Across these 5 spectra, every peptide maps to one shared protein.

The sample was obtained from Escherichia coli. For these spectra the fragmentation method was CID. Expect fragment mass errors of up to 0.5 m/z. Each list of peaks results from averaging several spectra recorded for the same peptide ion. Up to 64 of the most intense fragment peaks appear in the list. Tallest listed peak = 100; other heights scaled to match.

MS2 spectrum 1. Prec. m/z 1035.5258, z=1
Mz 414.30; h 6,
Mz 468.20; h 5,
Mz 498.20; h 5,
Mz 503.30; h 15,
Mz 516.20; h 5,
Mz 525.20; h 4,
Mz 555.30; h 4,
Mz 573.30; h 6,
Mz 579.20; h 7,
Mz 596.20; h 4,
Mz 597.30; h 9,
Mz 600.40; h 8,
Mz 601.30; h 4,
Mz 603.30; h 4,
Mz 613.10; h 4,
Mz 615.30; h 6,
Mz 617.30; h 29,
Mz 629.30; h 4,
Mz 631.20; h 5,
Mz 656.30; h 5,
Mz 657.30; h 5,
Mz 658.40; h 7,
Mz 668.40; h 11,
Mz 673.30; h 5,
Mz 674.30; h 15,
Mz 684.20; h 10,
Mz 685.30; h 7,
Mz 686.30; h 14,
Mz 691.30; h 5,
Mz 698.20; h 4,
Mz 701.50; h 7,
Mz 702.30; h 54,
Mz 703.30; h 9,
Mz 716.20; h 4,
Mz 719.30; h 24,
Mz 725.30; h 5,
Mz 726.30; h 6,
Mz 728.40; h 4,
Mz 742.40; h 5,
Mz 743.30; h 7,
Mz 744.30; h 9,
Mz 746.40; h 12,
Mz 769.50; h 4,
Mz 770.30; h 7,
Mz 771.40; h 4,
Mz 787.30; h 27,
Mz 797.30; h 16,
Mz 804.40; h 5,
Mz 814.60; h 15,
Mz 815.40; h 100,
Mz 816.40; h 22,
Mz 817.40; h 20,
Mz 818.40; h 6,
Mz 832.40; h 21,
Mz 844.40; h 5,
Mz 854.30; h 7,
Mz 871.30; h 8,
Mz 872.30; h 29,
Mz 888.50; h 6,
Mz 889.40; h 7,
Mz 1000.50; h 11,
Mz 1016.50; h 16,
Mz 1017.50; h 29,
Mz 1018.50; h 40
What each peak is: 503.30: y4, 617.30: y5, 746.40: y6, 719.30: b6, 832.40: b7, 702.30: b6-NH3, 815.40: b7-NH3, 1017.50: precursor-H2O, 1018.50: precursor-NH3, 703.30: b6-NH3 isotope, 816.40: b7-NH3 isotope
Shortlist:
1. AFAENWLGK 99%

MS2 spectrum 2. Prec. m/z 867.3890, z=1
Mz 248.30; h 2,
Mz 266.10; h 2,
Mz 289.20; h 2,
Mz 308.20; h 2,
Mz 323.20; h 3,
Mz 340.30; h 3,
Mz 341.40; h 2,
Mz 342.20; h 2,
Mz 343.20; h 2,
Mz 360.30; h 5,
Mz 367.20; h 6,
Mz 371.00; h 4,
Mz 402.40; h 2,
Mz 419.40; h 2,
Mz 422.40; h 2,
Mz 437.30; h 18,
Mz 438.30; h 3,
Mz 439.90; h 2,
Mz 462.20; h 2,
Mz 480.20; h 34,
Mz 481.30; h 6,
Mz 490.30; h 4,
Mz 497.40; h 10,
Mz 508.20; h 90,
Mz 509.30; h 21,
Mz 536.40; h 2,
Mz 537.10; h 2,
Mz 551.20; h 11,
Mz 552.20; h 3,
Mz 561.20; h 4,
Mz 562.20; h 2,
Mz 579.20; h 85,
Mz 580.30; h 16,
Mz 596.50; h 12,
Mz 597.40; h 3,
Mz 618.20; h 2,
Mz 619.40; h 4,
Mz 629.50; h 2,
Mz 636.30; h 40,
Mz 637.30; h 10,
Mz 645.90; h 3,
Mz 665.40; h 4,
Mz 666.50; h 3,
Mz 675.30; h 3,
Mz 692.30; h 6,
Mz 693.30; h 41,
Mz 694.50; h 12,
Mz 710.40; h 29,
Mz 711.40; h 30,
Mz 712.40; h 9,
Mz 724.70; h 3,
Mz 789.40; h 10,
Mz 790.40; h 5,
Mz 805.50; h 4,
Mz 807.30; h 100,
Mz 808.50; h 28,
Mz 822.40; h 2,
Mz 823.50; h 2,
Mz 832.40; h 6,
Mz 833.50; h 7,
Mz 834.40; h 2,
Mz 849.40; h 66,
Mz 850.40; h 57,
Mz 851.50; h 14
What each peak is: 497.40: y5, 596.50: y6, 508.20: b4, 579.20: b5, 636.30: b6, 693.30: b7, 675.30: b7-H2O, 480.20: a4, 551.20: a5, 849.40: precursor-H2O, 509.30: b4 isotope, 580.30: b5 isotope, 597.40: y6 isotope, 637.30: b6 isotope
Shortlist:
1. C[+39.9949]QVHAGGR 99%

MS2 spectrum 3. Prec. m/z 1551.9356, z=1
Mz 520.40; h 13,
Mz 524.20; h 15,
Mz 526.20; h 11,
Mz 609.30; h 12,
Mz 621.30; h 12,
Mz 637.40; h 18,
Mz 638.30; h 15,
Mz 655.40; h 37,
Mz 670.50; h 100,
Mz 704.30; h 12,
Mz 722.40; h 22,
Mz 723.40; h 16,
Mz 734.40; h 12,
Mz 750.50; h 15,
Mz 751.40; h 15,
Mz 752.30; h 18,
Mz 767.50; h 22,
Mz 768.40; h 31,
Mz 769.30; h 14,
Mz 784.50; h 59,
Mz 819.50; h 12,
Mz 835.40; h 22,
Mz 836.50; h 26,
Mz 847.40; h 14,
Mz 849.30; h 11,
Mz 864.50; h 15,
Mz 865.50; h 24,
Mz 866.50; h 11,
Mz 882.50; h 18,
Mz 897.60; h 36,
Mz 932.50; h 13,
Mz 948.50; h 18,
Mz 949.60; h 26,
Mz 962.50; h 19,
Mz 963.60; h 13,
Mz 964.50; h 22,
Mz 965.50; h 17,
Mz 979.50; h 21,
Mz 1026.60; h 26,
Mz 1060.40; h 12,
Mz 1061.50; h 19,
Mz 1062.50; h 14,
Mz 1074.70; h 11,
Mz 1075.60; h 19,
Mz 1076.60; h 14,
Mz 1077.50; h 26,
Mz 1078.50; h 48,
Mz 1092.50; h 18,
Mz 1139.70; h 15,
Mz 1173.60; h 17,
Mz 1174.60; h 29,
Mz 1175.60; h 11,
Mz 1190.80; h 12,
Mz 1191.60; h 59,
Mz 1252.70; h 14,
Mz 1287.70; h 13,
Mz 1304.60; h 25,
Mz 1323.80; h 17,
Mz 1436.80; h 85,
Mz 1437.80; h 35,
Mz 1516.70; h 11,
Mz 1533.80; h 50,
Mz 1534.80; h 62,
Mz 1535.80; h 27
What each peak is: 670.50: y6, 784.50: y7, 897.60: y8, 1026.60: y9, 1139.70: y10, 1252.70: y11, 1323.80: y12, 1436.80: y13, 526.20: b5, 655.40: b6, 768.40: b7, 882.50: b8, 979.50: b9, 1092.50: b10, 1191.60: b11, 1304.60: b12, 750.50: b7-H2O, 864.50: b8-H2O, 1074.70: b10-H2O, 1173.60: b11-H2O, 1533.80: precursor-H2O, 1534.80: precursor-NH3, 769.30: b7 isotope, 1437.80: y13 isotope
Shortlist:
1. DLALIEINPLVITK 99%

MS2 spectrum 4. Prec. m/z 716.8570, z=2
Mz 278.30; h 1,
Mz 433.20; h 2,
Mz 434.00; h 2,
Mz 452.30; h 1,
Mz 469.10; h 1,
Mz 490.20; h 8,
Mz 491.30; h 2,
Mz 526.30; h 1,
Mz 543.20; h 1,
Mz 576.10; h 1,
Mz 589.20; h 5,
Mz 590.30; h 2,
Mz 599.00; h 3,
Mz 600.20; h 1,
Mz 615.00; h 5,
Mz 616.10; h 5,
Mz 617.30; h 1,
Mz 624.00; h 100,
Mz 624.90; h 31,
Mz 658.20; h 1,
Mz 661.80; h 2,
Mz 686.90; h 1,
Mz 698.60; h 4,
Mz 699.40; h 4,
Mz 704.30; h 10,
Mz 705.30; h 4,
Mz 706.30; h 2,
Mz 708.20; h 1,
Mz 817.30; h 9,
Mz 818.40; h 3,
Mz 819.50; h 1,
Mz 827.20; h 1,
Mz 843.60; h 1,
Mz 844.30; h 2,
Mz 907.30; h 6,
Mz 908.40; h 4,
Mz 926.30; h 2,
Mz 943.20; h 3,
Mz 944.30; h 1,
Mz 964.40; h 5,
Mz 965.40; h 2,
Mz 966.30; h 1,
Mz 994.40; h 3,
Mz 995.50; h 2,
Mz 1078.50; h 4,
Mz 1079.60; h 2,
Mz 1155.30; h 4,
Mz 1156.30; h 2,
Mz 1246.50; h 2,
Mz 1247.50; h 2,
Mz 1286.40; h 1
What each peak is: 490.20: y6, 589.20: y7, 704.30: y8, 817.30: y9, 964.40: y10, 1078.50: y11, 1246.50: y13, 624.00: y13 2+, 943.20: b9, 599.00: b6-NH3, 926.30: b9-NH3, 491.30: y6 isotope, 590.30: y7 isotope, 705.30: y8 isotope, 818.40: y9 isotope, 944.30: b9 isotope, 965.40: y10 isotope, 1079.60: y11 isotope, 1247.50: y13 isotope
Shortlist:
1. GEPANFLDVGGGATK 99%

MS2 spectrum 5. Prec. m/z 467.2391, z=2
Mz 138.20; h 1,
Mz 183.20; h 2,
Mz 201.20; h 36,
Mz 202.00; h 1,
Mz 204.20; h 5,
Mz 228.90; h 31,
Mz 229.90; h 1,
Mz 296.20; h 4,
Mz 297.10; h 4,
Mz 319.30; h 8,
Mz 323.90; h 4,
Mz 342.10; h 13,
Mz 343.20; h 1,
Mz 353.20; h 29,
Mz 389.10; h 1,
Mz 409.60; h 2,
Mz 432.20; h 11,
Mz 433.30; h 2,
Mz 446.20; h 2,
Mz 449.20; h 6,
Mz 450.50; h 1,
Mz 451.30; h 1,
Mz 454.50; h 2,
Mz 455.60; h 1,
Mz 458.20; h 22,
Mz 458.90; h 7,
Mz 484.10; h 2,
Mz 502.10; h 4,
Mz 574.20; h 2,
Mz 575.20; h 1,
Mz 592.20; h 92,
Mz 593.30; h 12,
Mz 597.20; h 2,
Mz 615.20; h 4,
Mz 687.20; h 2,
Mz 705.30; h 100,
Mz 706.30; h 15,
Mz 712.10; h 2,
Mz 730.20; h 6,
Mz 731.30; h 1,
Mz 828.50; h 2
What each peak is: 204.20: y2, 432.20: y4, 592.20: y5, 297.10: y5 2+, 705.30: y6, 353.20: y6 2+, 228.90: b2, 342.10: b3, 502.10: b4, 615.20: b5, 730.20: b6, 574.20: y5-H2O, 687.20: y6-H2O, 201.20: a2, 458.20: precursor-H2O 2+, 433.30: y4 isotope, 593.30: y5 isotope, 706.30: y6 isotope, 731.30: b6 isotope
Shortlist:
1. DLIC[+57.0215]LDGK 99%

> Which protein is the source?
Succinate--CoA ligase [ADP-forming] subunit beta (sucC, P0A836).

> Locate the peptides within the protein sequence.
CQVHAGGR (47-54), AFAENWLGK (71-79), DLALIEINPLVITK (192-205), DLICLDGK (208-215), GEPANFLDVGGGATK (281-295).

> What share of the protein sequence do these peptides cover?
54 of the 388 residues, or 14%.